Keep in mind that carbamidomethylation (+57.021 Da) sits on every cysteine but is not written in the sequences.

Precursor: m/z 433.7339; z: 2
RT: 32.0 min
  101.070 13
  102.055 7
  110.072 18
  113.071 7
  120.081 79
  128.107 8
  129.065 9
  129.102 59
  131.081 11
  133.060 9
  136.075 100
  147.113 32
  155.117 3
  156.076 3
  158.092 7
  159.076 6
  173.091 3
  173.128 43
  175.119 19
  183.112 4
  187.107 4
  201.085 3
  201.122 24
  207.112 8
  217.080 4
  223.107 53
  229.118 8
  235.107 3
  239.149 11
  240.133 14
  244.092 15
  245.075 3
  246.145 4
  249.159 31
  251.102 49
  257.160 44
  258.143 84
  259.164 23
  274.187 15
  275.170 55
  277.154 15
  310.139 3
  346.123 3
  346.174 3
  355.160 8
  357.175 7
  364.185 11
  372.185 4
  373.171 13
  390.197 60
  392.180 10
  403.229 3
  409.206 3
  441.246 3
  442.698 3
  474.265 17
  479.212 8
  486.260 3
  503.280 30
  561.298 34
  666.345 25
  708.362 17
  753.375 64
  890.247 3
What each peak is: 101.070 is Q immonium | 129.102 is y1-H2O | 136.075 is Y immonium | 147.113 is y1 | 173.128 is a2 | 183.112 is b2-H2O | 201.122 is b2 | 223.107 is internal SY-CO | 229.118 is internal ID | 244.092 is internal DQ | 249.159 is internal YI-CO | 251.102 is internal SY | 257.160 is y2-H2O | 258.143 is y2-NH3 | 275.170 is y2 | 277.154 is internal YI | 346.174 is b3-H2O | 357.175 is internal IDQ | 364.185 is b3 | 372.185 is y3-H2O | 373.171 is y3-NH3 | 390.197 is y3 | 392.180 is internal YID | 479.212 is internal SYID | 503.280 is y4 | 666.345 is y5 | 753.375 is y6
Best candidate: ISYIDQK
Conf.: very high
Alternatives: n/a
Modified residues: none | Error: -1.5 ppm | Share of listed intensity explained: 70% | Bonds covered: 6 of 6 | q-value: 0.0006 | Precursor neutral mass: 865.453 Da | Residues whose order the peaks leave open: none
Likely interfering peptide: GTFSAEVR (2+, m/z 433.72): 159.076 is b2 | 175.119 is y1 | 274.187 is y2 | 403.229 is y3 | 474.265 is y4 | 561.298 is y5 | 708.362 is y6

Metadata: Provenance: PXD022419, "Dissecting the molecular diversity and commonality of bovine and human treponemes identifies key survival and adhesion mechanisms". The sample: material: cell pellet. The proteins had been digested by trypsin. MS instrument: Q Exactive.